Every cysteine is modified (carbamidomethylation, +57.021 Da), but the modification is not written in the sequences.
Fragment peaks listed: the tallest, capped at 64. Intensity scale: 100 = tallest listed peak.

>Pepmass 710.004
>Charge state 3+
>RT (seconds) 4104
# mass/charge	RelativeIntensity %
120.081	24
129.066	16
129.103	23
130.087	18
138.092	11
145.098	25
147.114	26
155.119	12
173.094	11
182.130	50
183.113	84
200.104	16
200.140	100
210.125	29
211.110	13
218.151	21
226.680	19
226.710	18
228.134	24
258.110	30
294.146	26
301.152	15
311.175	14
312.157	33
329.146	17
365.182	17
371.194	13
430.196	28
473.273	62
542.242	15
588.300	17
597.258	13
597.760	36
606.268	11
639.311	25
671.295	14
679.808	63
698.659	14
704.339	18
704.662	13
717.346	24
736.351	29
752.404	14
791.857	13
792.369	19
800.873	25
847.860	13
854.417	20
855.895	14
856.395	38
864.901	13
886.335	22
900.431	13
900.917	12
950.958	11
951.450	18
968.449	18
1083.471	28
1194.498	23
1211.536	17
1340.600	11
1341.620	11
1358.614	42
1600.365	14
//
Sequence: QVTAQEIFQDNHEDGPTAK [confident, 99%]
Modifications: none; Theoretical neutral mass: 2126.9869 Da; Matched intensity: 75%; Bonds covered: 15 of 18; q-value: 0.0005; Protein's organism: Homo sapiens; Specificity: one end was not made by the enzyme
Fragment matches: Imm-F at 120.081, y1-H2O at 129.103, y1-NH3 at 130.087, TA-CO internal at 145.098, y1 at 147.114, TA internal at 173.094, AQ internal at 200.104, a2 at 200.140, b2-H2O at 210.125, b2-NH3 at 211.110, y2 at 218.151, b2 at 228.134, QE internal at 258.110, TAQ internal at 301.152, b3-H2O at 311.175, b3-NH3 at 312.157, AQE internal at 329.146, QEI internal at 371.194, TAQE internal at 430.196, y5 at 473.273, y10++ at 542.242, y6 at 588.300, y11-H2O++ at 597.258, y11-NH3++ at 597.760, y11++ at 606.268, b6-H2O at 639.311, y12-NH3++ at 671.295, y12++ at 679.808, precursor-NH3+++ at 704.339, y7 at 717.346, y13++ at 736.351, b7-H2O at 752.404, y14-H2O++ at 791.857, y14-NH3++ at 792.369, y14++ at 800.873, y8 at 854.417, y15-H2O++ at 855.895, y15-NH3++ at 856.395, y15++ at 864.901, y16++ at 900.431, y17++ at 950.958, y9 at 968.449, y10 at 1083.471, y11-NH3 at 1194.498, y11 at 1211.536, y12-H2O at 1340.600, y12 at 1358.614

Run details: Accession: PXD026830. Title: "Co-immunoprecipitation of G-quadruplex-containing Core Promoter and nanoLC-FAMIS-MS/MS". The sample derives from Homo sapiens. Biotinylated G4-containing core promoter DNA on streptavidin beads incubated with HEK293T nuclear extract ± TMPyP4; on-bead two-step trypsin digestion in urea, C18 StageTip desalting; EASY-nLC Hypersil GOLD C18, 3 h gradient, Orbitrap Exploris 480 with FAIMS Pro. The sample: strain: HEK293T; material: nuclear extract; extract: pull-down with biotinylated G4-containing core promoter DNA; treatment: vehicle (DMSO). Enzymatic digestion was performed using trypsin. Spectra from Orbitrap Exploris 480, fragmentation method HCD.